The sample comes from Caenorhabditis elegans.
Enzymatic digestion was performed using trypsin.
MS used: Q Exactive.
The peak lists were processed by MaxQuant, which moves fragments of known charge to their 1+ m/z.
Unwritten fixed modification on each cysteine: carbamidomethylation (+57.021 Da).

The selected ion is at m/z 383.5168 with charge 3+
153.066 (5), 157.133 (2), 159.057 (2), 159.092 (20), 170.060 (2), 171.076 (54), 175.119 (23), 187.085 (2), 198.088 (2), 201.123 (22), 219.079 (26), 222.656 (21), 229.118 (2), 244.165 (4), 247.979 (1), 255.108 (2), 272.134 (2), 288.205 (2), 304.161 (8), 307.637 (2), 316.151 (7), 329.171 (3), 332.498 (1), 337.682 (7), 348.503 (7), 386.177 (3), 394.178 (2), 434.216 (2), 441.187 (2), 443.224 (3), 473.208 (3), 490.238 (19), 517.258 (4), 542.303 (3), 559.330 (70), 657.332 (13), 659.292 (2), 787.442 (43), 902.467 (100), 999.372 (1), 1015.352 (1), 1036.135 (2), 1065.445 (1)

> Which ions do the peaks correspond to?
[(902.467, "y7"), (559.330, "y4"), (787.442, "y6"), (219.079, "a2"), (175.119, "y1"), (201.123, "internal-DL-28"), (222.656, "y3^2+"), (657.332, "y5-17"), (337.682, "y5^2+"), (517.258, "y8^2+"), (542.303, "y4-17"), (443.224, "y7-17^2+"), (329.171, "y5-17^2+"), (288.205, "y2"), (229.118, "internal-DL"), (272.134, "internal-DR")]

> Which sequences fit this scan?
DMDLDDRLR
Est. probability: 99%

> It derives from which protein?
Leucine Rich Pentatricopeptide Repeat homolog (lrpr-1, A0ACB0XK33), residues 436 to 444.

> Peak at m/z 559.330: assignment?
The signal at m/z 559.330 is annotated y4: the last 4 residues (DRLR), charge 1+.

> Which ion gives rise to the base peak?
What appears at m/z 902.467 is y7, namely the last 7 residues (DLDDRLR), charge 1+.

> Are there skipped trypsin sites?
missed=1; after R7.